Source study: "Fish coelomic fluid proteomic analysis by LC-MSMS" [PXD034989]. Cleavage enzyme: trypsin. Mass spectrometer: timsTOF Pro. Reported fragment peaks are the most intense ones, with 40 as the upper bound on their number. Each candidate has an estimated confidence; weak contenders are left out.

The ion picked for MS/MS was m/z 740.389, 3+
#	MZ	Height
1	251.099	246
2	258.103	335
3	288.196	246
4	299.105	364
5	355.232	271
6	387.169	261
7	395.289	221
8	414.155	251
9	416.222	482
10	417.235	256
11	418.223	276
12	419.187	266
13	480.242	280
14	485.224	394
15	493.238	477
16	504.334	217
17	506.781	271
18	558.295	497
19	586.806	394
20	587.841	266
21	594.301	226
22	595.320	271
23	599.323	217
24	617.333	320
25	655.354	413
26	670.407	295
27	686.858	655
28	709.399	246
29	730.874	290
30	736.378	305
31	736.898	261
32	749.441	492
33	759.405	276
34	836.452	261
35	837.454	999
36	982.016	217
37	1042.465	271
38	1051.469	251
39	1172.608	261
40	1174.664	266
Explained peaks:
mz,ion
759.405,y6+
558.295,y9++
1172.608,y10+
586.806,y10++
686.858,y12++
836.452,y15++
982.016,y17++
493.238,y8-NH3++
Interpretation: QGAYQVTVSIGLDQIQHSFK 0.90
Mods: none
Cleavages seen: 6 of 19
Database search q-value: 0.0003
Residues whose order the peaks leave open: Q1-A3, Y4-Q5, V6-V8, S9-I10, L12-Q14, I15-K20